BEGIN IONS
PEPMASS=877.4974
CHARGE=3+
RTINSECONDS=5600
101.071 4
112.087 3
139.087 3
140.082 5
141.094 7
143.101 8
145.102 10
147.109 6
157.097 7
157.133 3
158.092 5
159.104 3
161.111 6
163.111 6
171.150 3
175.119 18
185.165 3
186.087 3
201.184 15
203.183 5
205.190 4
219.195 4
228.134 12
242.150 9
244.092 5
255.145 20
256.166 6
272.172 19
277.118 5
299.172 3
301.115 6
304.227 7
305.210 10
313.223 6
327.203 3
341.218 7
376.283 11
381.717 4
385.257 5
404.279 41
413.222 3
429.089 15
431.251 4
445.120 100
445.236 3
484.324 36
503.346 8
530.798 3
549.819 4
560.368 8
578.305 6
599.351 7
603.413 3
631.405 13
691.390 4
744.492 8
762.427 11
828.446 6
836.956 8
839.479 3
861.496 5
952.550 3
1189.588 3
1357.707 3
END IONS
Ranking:
1) (itraq8)-VVGALVDQGIFEELTRDVLPR | very high
Modifications: an iTRAQ 8-plex tag on the N-terminus | Calculated mass: 2629.4746 Da | Share of listed intensity explained: 49% | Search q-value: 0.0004 | Measured neutral mass: 2629.470 Da | Stretches of unproven order: V6-D7, Q8-E12, E13-R16
Assigned peaks: y1 (175.119); y2 (272.172); y3 (385.257); y4 (484.324); y5 (599.351); y9^2 (549.819); y14^2 (836.956); b1 (404.279); b2 (503.346); b3 (560.368); b4 (631.405); b5 (744.492); y1-17 (158.092); y2-17 (255.145); y7-17 (839.479); y8-17 (952.550); y11-17 (1357.707); y14-17^2 (828.446); a1 (376.283); a4 (603.413); VGA internal (228.134); GAL internal (242.150); QGI internal (299.172); DQG internal (301.115); VGAL internal (341.218); immonium Q (101.071); immonium R-17 (112.087); whole tag (305.210)

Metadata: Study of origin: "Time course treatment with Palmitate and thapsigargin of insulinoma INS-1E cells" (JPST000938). Biological source: Rattus rattus. Sample conditions: material: INS-1E insulinoma cells; strain: INS-1E. Protein digestion was performed with trypsin. Measured on LTQ Orbitrap Velos (HCD).